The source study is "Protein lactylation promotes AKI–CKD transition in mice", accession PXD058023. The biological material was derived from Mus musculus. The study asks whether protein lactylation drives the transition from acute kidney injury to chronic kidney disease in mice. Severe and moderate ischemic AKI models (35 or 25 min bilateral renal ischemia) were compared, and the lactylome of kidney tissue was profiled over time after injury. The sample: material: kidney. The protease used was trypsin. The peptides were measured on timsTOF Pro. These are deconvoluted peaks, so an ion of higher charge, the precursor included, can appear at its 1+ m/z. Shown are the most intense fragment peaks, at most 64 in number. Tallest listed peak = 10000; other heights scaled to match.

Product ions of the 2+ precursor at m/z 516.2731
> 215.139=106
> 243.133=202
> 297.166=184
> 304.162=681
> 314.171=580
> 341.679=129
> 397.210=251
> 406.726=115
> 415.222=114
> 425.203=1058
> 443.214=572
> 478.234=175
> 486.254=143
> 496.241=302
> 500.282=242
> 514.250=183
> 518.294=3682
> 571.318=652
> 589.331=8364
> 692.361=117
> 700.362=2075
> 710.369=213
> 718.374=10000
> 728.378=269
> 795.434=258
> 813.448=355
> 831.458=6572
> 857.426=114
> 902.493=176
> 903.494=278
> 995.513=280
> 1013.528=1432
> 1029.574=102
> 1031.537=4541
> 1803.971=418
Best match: EALEAK[+86.0368]ER 90%
Mods: hydroxyisobutyrylation on K6 | Formula: C43H74N12O17 | Monoisotopic mass: 1030.5295 Da | Cleavages seen: 7 of 7 | Protein: Dynactin subunit 1 (Dctn1, O08788) | Taxon: Mus musculus | Precursor neutral mass: 1030.532 Da
Fragment ions: int LE-CO 215.139, int LE 243.133, y2 304.162, b3 314.171, a4 415.222, b4-H2O 425.203, b4 443.214, a5 486.254, b5-H2O 496.241, y3-H2O 500.282, b5 514.250, y3 518.294, y4-H2O 571.318, y4 589.331, y5-H2O 700.362, b6-H2O 710.369, y5 718.374, b6 728.378, y6-H2O 813.448, y6 831.458, b7 857.426, y7 902.493, prec 1031.537